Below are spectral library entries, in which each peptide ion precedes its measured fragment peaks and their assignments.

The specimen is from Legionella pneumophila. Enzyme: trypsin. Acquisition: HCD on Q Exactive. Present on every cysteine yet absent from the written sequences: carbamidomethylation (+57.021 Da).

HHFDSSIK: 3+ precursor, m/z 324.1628
110.072 42 immonium H
120.081 100 immonium F
126.055 7
129.102 62 y1-H2O+
130.086 49 y1-NH3+
138.055 22
138.066 10 b2++
147.113 49 y1+
154.050 13
171.076 17
173.128 7 SI-CO internal
175.119 28
199.180 8
201.123 42 SI internal
203.103 49
213.182 12
213.190 7
213.195 8
225.098 8
231.097 16
246.156 27
247.130 11 a2+
258.099 34
260.197 11 y2+
269.114 24 b4++
272.172 26
275.125 81 b2+
302.362 13
303.177 17
347.229 8 y3+
404.183 12 b3-H2O+
416.225 7
416.261 68
418.204 16
420.208 7
434.261 20 y4+
510.230 10
537.221 9 b4+
549.288 16 y5+
693.274 10 b6-H2O+
Confidence in the match: 99%

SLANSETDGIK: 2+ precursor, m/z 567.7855
103.826 1
110.072 2
128.107 1
129.102 4 y1-H2O+
130.086 3 y1-NH3+
141.066 2
147.113 7 y1+
157.134 2 LA-CO internal
158.092 1 AN-CO internal
169.061 2
173.128 100 a2+
185.128 2 LA internal
186.087 5 AN internal
201.123 42 b2+
214.135 2
214.143 3
214.148 1
221.103 1
225.645 2
254.150 2 b3-H2O+
272.160 7 b3+
273.119 1 ANS internal
302.366 3
317.218 11 y3+
341.181 1
353.229 1
366.182 1 y7-H2O++
432.245 3 y4+
533.292 9 y5+
644.326 1 y6-H2O+
662.335 6 y6+
731.357 2 y7-H2O+
749.367 19 y7+
845.402 2 y8-H2O+
846.382 4 y8-NH3+
851.509 2
863.410 22 y8+
916.437 2 y9-H2O+
917.420 7 y9-NH3+
934.447 45 y9+
Confidence in the match: 99%

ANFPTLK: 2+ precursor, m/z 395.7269
120.081 52 immonium F
129.102 23 y1-H2O+
130.086 20 y1-NH3+
141.066 43
147.113 42 y1+
158.092 12 a2+
169.061 56 b2-NH3+
177.102 10
181.097 11 PT-H2O internal
185.165 22
186.087 95 b2+
199.108 8 PT internal
213.160 7
213.248 11
234.124 12
242.186 6 y2-H2O+
245.128 7 FP internal
260.197 34 y2+
288.134 23
294.181 13 y5-H2O++
302.366 8
312.191 9 PTL internal
316.129 6 b3-NH3+
328.165 7 FPT-H2O internal
343.234 7 y3-H2O+
346.176 9 FPT internal
361.244 29 y3+
371.229 8
414.271 17
425.182 8
431.265 6
440.286 22 y4-H2O+
443.192 6
458.297 100 y4+
459.260 6 FPTL internal
577.334 15
587.355 16 y5-H2O+
605.366 79 y5+
702.382 43 y6-NH3+
719.408 19 y6+
Confidence in the match: 99%

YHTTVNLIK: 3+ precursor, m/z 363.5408
110.072 14 immonium H
116.071 19
129.102 96 y1-H2O+
130.086 53 y1-NH3+
136.076 19 immonium Y
147.113 100 y1+
183.149 16
199.180 14
200.139 31 NL-CO internal
213.573 15
215.139 22
225.123 13
228.134 29 NL internal
229.643 11
242.186 23 y2-H2O+
243.134 26
246.181 50
251.047 22
254.186 17
260.197 41 y2+
284.103 13
286.185 65
301.129 62 b2+
302.366 12
341.218 14 NLI internal
345.249 18
373.281 15 y3+
384.166 11 b3-H2O+
389.221 15
401.185 18
402.177 14 b3+
456.281 11
458.279 23
467.204 20
470.297 52 y4-NH3+
485.214 39 b4-H2O+
487.324 43 y4+
488.308 50
503.225 22 b4+
698.445 11
Confidence in the match: 99%

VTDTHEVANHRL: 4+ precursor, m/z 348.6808
102.055 22 immonium E
110.072 100 immonium H
128.107 24
129.066 28
129.102 29
130.086 21
171.076 45
173.128 28 a2+
175.119 49
189.087 55
201.123 25 b2+
211.119 42
213.135 36 y3++
213.646 43
217.082 52
228.145 42
239.114 65
245.113 21
253.129 20
267.109 24
270.156 21 y4++
272.135 25
289.162 78
302.360 37
368.156 31 THE internal
388.230 78
425.262 56 y3+
442.277 21
452.298 34
470.272 75
488.259 38 y8++
503.257 61
538.784 24 y9++
539.305 58 y4+
541.310 33
584.232 23
610.342 72 y5+
656.336 55
709.410 57 y6+
838.453 61 y7+
Confidence in the match: 99%